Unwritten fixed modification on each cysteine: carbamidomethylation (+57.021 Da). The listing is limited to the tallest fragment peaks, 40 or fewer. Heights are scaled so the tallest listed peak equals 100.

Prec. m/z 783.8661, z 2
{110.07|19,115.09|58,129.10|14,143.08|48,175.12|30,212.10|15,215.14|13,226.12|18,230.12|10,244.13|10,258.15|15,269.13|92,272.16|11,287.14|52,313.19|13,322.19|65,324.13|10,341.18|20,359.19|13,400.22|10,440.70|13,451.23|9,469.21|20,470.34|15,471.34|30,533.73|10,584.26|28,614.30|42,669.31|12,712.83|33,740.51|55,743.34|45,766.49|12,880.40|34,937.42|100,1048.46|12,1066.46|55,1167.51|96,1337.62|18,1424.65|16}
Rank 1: [Carbamyl]-VSGLTEGHEYEFR
Assignment confidence: near certain, 99%
Modified residues: carbamylation on the N-terminus
Backbone bonds with an ion: 12 of 12
Species: Homo sapiens
Peak identities: y1 +R 175.12 | y2 +F 322.19 | y3 +E 451.23 | y4 +Y 614.30 | y5 +E 743.34 | y6 +H 880.40 | y6(2+) 440.70 | y7 +G 937.42 | y7(2+) 469.21 | y8 +E 1066.46 | y8(2+) 533.73 | y9 +T 1167.51 | y9(2+) 584.26 | y11 +GL 1337.62 | y11(2+) 669.31 | y12 +S 1424.65 | y12(2+) 712.83 | b1 +[Carbamyl]-V 143.08 | b2 +S 230.12 | b3 +G 287.14 | b4 +L 400.22 | y8-H2O 1048.46 | b2-H2O 212.10 | b3-H2O 269.13 | a1 115.09 | internal-LT 215.14 | internal-SGL 258.15 | internal-GLT 272.16 | internal-EGH 324.13 | internal-SGLT 359.19 | Imm-H 110.07

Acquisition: The specimen is from Homo sapiens. Proteins were proteolysed with trypsin. Fragmentation: HCD.